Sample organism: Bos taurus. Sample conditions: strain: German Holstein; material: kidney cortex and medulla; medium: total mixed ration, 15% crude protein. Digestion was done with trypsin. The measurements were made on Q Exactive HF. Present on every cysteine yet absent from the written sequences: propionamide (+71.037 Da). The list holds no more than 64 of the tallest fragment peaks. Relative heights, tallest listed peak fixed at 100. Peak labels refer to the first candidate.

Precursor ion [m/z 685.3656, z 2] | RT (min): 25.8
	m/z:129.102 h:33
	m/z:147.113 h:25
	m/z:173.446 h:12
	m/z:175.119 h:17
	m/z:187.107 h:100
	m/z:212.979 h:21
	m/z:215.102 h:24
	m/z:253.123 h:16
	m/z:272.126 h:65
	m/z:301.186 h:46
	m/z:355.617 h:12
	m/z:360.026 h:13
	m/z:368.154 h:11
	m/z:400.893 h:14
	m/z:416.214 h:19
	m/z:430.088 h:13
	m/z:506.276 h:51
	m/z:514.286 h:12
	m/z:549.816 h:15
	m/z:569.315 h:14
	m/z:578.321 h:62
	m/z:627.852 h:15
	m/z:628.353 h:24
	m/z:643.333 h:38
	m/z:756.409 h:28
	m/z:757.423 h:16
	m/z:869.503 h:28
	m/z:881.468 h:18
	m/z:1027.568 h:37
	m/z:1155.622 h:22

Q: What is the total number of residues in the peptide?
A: Peptide length = 13 residues.

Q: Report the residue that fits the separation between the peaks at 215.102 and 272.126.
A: The interval measures 57.024 and matches glycine (G), residue mass 57.021.

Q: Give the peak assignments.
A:
147.113  y1 +K
506.276  y4 +GCK
643.333  y5 +H
756.409  y6 +L
869.503  y7 +L
1027.568  y9 +GT
514.286  y9++
549.816  y10++ +A
1155.622  y11 +G
578.321  y11++
627.852  y12++ +V
215.102  b2 +DV
272.126  b3 +G
129.102  y1-H2O
569.315  y11-H2O++
187.107  a2

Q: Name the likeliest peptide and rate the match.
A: DVGAGTLLHGCKK
ID confidence: 0.99
Lower-ranked matches: none